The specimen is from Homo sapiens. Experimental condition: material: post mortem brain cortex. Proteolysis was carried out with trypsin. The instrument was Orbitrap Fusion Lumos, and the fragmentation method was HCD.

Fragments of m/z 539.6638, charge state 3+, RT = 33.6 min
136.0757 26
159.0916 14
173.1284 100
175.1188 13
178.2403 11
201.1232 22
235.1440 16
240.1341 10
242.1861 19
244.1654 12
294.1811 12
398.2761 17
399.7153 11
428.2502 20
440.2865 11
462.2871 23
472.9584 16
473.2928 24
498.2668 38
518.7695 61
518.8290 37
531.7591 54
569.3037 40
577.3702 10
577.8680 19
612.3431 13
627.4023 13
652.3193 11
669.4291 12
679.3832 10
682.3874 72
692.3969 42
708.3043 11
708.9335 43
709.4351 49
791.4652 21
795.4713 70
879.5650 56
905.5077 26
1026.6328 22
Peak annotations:
244.1654  y2 +PK
428.2502  y4 +PS
669.4291  y6 +LK
879.5650  y8 +PL
440.2865  y8++
1026.6328  y9 +F
577.8680  y10++ +K
627.4023  y11++ +V
708.9335  y12++ +Y
472.9584  y12+++
201.1232  b2 +SI
173.1284  a2
136.0757  Imm-Y
473.2928  y12+++ 13C
709.4351  y12++ 13C
Proposed peptides:
* SIYVKFPLLKPSPK - confident
Mods: none
Calculated monoisotopic mass: 1615.9702 Da
Explained intensity: 40%
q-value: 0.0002
Protein's organism: Homo sapiens
Precursor neutral mass: 1615.970 Da